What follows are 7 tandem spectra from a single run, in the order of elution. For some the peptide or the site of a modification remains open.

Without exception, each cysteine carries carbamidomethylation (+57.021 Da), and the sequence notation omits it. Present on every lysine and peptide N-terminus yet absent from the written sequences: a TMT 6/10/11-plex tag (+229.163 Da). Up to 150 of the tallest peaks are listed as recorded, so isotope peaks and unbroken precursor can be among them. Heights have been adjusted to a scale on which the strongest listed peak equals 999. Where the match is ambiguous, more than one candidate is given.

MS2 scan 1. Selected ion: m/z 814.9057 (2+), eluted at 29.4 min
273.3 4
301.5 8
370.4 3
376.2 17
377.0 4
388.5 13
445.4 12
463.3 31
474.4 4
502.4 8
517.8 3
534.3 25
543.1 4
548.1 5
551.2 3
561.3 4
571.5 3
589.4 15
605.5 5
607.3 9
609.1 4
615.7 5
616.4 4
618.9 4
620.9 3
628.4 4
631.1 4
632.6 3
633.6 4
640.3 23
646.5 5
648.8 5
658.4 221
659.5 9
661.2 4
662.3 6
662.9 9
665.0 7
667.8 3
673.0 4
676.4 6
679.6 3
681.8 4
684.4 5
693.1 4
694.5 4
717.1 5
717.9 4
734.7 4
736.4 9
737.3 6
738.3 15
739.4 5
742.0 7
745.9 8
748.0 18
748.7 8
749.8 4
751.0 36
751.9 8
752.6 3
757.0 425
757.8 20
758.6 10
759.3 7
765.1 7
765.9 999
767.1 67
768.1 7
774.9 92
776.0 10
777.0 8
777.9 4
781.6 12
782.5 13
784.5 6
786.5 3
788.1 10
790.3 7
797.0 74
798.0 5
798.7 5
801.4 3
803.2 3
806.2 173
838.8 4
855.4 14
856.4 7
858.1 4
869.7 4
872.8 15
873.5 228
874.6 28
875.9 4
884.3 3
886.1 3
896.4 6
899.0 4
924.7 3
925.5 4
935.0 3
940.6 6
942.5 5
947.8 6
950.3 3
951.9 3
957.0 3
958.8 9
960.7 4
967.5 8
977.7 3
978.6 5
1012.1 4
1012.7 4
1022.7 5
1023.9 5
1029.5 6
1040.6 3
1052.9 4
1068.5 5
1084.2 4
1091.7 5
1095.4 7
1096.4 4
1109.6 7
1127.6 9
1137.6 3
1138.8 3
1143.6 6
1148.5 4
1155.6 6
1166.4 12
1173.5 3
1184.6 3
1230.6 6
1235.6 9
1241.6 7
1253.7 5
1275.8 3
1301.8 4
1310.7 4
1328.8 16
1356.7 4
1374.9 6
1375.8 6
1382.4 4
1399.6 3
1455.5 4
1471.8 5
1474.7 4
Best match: ASGGSS[Phospho]PNQASK
Chance of being right: 0.95
Other contenders: none
Calculated monoisotopic mass: 1627.7973 Da
Identified fragments:
463.3 y2
534.3 y3
658.4 b6-H3PO4
659.5 b6-H3PO4 13C
765.9 precursor-H3PO4++
806.2 precursor-H2O++
873.5 y6
874.6 y6 13C

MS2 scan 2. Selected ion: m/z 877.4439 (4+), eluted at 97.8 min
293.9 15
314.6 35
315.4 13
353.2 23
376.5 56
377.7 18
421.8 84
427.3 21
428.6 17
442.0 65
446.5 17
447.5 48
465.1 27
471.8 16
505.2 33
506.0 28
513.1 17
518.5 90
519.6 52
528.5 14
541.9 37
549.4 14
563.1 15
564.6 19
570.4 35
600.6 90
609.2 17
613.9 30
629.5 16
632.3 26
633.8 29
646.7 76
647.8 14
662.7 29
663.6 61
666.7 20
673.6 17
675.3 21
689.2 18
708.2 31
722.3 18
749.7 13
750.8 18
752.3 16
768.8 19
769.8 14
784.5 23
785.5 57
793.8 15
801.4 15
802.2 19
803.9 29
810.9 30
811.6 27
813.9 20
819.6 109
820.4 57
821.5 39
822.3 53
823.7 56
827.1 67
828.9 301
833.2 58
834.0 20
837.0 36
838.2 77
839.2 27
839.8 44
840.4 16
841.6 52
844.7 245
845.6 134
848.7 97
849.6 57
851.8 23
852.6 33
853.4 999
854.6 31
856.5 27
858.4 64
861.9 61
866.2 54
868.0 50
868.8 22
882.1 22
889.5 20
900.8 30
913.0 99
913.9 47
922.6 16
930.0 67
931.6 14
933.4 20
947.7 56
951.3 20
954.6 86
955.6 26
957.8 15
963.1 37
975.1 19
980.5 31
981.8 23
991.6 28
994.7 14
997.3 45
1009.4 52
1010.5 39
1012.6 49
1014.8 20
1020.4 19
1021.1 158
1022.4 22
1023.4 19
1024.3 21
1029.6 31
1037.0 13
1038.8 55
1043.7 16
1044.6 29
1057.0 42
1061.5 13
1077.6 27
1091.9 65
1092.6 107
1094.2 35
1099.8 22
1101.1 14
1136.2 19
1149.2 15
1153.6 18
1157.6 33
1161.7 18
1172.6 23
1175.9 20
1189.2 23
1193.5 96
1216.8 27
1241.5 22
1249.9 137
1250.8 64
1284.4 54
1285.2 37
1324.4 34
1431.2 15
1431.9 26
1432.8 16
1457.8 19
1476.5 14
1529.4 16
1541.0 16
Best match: ARPSQLPEQSSSAQQN[Deamidated]GSVS[Phospho]DISPVQAAK
Chance of being right: 0.45
Other contenders: ARPSQLPEQSSSAQQNGSVSDIS[Phospho]PVQAAK with an M+1 precursor (prob. 0.25); ARPSQ[Deamidated]LPEQSSSAQQNGSVS[Phospho]DISPVQAAK (prob. 0.10)
Identified fragments under the best match:
376.5 y1
421.8 y6++
447.5 y2
518.5 y3
646.7 y4
647.8 y4 13C
853.4 precursor-H3PO4++++
913.0 b15++
1284.4 b23-H3PO4++

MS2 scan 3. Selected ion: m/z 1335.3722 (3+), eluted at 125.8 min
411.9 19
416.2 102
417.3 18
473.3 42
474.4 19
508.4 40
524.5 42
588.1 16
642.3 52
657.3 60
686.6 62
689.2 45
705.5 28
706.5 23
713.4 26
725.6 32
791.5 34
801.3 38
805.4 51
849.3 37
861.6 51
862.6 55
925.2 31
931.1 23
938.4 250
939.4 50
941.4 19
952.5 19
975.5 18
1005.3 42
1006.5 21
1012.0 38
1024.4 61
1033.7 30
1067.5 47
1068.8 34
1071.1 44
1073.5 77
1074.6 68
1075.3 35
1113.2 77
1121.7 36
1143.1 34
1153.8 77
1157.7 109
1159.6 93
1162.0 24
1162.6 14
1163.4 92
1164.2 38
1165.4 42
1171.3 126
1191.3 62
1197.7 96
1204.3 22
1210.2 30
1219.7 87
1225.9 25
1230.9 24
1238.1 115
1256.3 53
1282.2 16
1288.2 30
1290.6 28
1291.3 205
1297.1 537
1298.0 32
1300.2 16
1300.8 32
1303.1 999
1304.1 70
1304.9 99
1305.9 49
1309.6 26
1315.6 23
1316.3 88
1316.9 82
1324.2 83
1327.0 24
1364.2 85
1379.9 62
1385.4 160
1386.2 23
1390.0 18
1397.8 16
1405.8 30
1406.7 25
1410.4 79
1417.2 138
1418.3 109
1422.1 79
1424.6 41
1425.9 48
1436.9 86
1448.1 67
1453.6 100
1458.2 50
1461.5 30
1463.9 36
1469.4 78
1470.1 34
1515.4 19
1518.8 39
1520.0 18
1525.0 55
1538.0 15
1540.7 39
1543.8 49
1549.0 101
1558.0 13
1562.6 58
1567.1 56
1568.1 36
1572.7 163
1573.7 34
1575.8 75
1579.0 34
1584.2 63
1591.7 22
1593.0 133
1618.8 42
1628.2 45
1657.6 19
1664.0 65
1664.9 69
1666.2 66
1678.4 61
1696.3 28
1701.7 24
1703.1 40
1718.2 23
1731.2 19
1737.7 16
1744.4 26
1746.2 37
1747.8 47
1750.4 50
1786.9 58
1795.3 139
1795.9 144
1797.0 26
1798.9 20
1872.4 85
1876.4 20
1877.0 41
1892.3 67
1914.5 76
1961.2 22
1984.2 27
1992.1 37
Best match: ADPVLLNN[Deamidated]HSNLKPAPTVPAAPSSPDAT[Phospho]SEPK
Chance of being right: 0.40
Other contenders: ADPVLLN[Deamidated]NHSNLKPAPTVPAAPSSPDAT[Phospho]SEPK (prob. 0.25)
Identified fragments under the best match:
416.2 b2
417.3 b2 13C
473.3 y2
725.6 b5
938.4 b13++
1067.5 b8
1121.7 b17++
1171.3 b18++
1219.7 b19++
1303.1 precursor-H3PO4+++
1309.6 y10-H2O
1397.8 y12-H3PO4
1405.8 b11
1417.2 b24-H2O++
1424.6 y11
1469.4 y24++
1518.8 b12
1795.3 y30++

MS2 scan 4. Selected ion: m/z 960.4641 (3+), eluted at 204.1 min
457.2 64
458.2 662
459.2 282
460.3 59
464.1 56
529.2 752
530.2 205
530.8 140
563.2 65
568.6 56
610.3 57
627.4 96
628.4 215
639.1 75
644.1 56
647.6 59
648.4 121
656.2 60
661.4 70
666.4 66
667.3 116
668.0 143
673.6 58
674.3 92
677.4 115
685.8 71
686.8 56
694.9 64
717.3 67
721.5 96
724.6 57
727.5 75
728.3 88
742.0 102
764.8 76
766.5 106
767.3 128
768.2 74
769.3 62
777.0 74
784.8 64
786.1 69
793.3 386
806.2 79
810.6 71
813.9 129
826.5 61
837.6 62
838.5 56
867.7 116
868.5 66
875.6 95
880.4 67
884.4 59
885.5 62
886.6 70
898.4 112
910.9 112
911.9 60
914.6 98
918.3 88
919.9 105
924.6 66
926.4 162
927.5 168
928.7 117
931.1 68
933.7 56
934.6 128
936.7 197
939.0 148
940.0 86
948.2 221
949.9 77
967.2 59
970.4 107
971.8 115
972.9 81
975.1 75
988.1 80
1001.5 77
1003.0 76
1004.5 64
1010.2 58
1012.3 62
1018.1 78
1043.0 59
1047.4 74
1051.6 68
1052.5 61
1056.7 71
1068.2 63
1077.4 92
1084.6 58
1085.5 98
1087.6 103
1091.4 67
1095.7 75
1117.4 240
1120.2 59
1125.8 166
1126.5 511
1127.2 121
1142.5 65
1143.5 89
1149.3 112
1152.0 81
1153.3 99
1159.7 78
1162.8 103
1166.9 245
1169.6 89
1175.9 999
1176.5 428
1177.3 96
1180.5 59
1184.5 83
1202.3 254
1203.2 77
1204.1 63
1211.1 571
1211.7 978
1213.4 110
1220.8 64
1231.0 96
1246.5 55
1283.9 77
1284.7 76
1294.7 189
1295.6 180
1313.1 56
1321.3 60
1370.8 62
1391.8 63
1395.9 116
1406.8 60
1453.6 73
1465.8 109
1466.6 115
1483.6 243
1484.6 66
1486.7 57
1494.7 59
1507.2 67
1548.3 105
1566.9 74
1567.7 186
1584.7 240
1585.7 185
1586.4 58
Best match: TGLCS[Phospho]PEDNSLTPLLDEVVAPEGR with an M+1 precursor
Chance of being right: 0.85
Other contenders: none
Calculated monoisotopic mass: 2877.3670 Da
Identified fragments:
458.2 y4
459.2 y4 13C
529.2 y5
530.2 y5 13C
610.3 y6-H2O
628.4 y6
661.4 b4
727.5 y7
793.3 b12++
927.5 precursor-H3PO4+++
1084.6 y10
1126.5 b18++ or b19-H3PO4++
1169.6 b8
1175.9 b19++
1211.1 b20++
1294.7 y12
1295.6 y12 13C
1395.9 y13
1466.6 b11-NH3
1483.6 b11
1484.6 b11 13C
1486.7 b12-H3PO4
1584.7 b12
1585.7 b12 13C

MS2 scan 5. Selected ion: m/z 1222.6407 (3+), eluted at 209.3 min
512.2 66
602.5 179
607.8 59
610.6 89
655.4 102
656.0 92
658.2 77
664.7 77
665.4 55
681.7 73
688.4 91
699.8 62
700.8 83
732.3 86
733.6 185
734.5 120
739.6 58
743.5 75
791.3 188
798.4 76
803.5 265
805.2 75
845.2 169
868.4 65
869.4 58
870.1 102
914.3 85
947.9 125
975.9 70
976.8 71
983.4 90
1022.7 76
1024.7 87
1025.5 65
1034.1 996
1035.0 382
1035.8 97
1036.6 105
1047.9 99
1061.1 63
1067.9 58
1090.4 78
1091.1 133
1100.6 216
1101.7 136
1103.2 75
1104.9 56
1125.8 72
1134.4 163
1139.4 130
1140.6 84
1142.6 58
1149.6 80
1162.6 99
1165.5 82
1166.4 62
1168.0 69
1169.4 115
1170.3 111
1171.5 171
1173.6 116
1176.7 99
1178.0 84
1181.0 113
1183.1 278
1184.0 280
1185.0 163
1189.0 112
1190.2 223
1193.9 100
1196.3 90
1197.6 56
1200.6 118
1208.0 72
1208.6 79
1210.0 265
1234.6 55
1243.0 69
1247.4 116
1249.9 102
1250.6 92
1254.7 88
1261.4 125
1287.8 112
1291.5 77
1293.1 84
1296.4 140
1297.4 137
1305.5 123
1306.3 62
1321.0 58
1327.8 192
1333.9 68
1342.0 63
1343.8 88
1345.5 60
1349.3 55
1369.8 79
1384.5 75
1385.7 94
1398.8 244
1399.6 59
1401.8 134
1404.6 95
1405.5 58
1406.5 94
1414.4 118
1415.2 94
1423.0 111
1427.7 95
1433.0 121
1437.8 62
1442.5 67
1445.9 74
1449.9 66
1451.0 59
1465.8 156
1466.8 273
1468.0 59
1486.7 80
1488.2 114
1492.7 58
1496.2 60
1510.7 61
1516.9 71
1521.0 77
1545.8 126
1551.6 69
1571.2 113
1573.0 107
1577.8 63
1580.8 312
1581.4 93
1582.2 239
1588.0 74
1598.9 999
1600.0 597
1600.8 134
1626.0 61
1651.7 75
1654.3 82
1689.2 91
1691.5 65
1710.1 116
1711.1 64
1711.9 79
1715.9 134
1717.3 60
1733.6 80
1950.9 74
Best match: VAPLATTEDSLASIPFIDEPTS[Phospho]PSIDLQAK with an M+1 precursor
Chance of being right: 0.65
Other contenders: VAPLATTEDSLASIPFIDEPTSPS[Phospho]IDLQAK with an M+1 precursor (prob. 0.25)
Same sequence; the site is what is uncertain.
Identified fragments under the best match:
610.6 b4
688.4 y4
733.6 y11++
803.5 y5
1034.1 y16++
1100.6 y8 or b19++
1134.4 y18++
1327.8 b11
1398.8 b12
1399.6 b12 13C
1465.8 y11
1492.7 y25++
1545.8 b27++
1577.8 y12-NH3
1580.8 b14-H2O
1598.9 b14
1600.0 b14 13C
1600.8 b28-H2O++

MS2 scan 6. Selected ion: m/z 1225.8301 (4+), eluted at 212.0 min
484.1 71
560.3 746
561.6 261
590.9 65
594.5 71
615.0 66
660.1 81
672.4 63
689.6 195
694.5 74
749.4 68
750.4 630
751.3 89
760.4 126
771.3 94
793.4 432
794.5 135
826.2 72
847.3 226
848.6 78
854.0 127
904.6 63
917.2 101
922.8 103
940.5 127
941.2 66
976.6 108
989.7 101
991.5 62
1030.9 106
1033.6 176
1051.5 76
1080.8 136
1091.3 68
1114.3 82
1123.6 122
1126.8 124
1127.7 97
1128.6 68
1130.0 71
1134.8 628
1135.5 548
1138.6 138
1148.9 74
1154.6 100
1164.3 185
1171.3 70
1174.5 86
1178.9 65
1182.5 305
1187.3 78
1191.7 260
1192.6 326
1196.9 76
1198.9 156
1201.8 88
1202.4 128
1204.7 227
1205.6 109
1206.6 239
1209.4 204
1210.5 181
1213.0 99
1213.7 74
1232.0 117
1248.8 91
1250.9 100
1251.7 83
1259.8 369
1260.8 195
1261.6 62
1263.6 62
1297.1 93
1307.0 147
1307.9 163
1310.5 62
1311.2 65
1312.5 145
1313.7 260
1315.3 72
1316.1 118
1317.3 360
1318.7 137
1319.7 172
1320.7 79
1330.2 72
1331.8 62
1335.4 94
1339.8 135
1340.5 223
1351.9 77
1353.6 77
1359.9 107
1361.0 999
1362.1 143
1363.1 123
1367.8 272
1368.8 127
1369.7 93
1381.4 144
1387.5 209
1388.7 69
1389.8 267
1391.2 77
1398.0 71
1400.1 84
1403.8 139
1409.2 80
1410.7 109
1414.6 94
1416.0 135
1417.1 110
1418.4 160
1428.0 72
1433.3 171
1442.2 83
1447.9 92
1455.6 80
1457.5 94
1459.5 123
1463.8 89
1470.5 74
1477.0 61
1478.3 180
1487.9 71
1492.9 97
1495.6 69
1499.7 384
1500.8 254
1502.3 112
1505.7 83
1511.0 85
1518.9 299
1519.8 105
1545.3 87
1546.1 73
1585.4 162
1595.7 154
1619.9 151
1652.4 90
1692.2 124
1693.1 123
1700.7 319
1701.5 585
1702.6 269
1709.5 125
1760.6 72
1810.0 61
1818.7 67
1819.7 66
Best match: FAMDVPVSELAETDENSDPQIIS[Phospho]PYENVPSSSFFSAEPSK with an M+1 precursor
Chance of being right: 0.65
Other contenders: FAMDVPVSELAETDENS[Phospho]DPQIISPYENVPSSSFFSAEPSK with an M+1 precursor (prob. 0.05)
Same sequence; the site is what is uncertain.
Identified fragments under the best match:
560.3 y3
615.0 y9++
672.4 y4-NH3
689.6 y4
694.5 b4
750.4 y12++
760.4 y5
793.4 b5
794.5 b5 13C
847.3 y6
976.6 y7-H2O
989.7 b7 or b16++
1051.5 y17++
1123.6 y8-H2O
1134.8 y18++
1191.7 y19++
1259.8 b21++
1312.5 y21++
1316.1 b22++
1318.7 b10
1361.0 y22++
1389.8 b11
1418.4 y23++
1499.7 y12
1500.8 y12 13C
1518.9 y25++ or b12
1545.3 b26-H3PO4++
1619.9 b13
1700.7 b28++

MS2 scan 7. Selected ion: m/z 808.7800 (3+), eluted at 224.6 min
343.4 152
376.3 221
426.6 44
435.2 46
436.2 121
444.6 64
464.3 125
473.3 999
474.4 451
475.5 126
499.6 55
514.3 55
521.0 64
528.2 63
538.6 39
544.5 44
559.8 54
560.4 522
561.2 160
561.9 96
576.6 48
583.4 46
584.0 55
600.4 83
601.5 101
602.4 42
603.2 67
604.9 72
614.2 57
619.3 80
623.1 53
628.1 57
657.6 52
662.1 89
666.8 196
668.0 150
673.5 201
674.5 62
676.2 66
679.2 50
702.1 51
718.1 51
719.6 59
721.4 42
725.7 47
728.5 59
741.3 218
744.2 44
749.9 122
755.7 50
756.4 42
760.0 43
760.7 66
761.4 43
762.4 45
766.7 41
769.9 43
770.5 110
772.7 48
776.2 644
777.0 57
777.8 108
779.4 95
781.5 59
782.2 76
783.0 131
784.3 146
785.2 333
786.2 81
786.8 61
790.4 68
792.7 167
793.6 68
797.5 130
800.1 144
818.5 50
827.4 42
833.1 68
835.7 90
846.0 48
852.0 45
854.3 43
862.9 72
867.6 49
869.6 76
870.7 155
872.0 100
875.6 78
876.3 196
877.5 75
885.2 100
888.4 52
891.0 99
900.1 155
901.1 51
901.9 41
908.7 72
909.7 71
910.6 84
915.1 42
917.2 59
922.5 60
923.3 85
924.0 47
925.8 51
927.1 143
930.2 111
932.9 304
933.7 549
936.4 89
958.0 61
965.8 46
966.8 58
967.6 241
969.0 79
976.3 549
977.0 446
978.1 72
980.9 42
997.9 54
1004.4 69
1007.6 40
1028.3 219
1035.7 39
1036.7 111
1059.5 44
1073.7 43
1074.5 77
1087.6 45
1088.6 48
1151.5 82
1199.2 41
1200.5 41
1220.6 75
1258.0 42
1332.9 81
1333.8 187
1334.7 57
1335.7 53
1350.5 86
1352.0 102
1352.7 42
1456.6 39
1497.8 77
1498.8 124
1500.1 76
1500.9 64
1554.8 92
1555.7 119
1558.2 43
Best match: LPSIS[Phospho]DLDSIFGPVLSPK with an M+1 precursor
Chance of being right: 0.60
Other contenders: LPS[Phospho]ISDLDSIFGPVLSPK with an M+1 precursor (prob. 0.25); LPSISDLDS[Phospho]IFGPVLSPK with an M+1 precursor (prob. 0.15)
Same sequence; the site is what is uncertain.
Identified fragments under the best match:
343.4 b1
376.3 y1
473.3 y2
560.4 y3
561.2 y3 13C
673.5 y4
674.5 y4 13C
776.2 precursor-H3PO4+++
777.8 b12++ or b13-H3PO4++
800.1 y13-H2O++
869.6 y6
876.3 b14++
900.1 y15-H3PO4++
922.5 b6
927.1 b16-H3PO4++
932.9 b15++
976.3 b16++
1073.7 y8
1497.8 b11
1554.8 b12

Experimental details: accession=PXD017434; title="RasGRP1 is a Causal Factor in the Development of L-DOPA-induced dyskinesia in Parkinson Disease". The sample is from Mus musculus. The study asks how striatal RasGRP1 contributes to L-DOPA-induced dyskinesia in a 6-hydroxydopamine lesioned mouse model of Parkinson disease. Striatum from wild type and RasGRP1 knockout mice treated with L-DOPA was analysed by TMT-labelled phosphoproteomics, with both genotypes multiplexed in each plex. enzyme=trypsin. Run on Orbitrap Fusion, fragmented with CID. Fragment m/z values are accurate only to about 0.5.